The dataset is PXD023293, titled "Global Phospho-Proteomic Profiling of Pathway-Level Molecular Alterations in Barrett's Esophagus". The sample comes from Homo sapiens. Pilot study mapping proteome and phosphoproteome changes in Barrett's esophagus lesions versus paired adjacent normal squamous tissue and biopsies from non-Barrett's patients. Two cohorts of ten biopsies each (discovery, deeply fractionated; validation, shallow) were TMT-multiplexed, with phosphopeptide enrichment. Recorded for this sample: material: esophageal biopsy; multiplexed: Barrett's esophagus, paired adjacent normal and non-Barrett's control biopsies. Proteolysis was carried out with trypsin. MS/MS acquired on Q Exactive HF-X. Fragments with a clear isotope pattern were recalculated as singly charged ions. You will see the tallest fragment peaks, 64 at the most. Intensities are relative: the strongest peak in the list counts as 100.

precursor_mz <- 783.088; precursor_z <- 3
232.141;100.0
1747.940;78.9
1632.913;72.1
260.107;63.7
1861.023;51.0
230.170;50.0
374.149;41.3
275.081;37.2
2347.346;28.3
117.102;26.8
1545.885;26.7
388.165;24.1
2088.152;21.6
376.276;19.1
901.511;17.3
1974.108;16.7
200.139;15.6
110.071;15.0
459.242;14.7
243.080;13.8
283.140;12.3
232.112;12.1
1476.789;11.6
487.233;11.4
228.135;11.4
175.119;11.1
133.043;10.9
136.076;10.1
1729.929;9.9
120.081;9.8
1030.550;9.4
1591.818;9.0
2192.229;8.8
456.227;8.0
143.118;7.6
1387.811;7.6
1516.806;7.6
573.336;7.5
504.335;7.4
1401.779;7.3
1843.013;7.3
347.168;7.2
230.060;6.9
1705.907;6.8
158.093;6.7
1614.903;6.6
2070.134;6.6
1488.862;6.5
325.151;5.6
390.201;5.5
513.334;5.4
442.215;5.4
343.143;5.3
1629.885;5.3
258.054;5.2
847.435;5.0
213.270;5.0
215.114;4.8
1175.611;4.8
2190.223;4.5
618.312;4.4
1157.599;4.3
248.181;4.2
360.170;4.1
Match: VC[Carbamidomethyl]NLIDSGTK[TMT6plex]EGASILLDGR
Probability: 99%
Alternatives: none found
Modifications: carbamidomethylation on C2 and a TMT 6/10/11-plex tag on K10
Formula: C96[13C]4H172N27[15N]O34S
Bonds covered: 14 of 19
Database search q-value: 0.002
Organism: Homo sapiens
Marked peaks: 232.141: y2, 1747.940: y15, 1632.913: y14, 260.107: b2, 1861.023: y16, 230.170: cleaved tag, 374.149: b3, 275.081: C[Carbamidomethyl]N internal, 1545.885: y13, 388.165: C[Carbamidomethyl]NL internal, 2088.152: y18, 901.511: y9, 1974.108: y17, 200.139: NL-CO internal, 459.242: a4, 232.112: a2, 487.233: b4, 228.135: NL internal, 175.119: y1, 133.043: Imm-C(cam), 1729.929: y15-H2O, 1030.550: y10, 1387.811: y11, 573.336: y5, 1843.013: y16-H2O, 347.168: y3, 158.093: y1-NH3, 1614.903: y14-H2O, 2070.134: y18-H2O, 1488.862: y12, 215.114: y2-NH3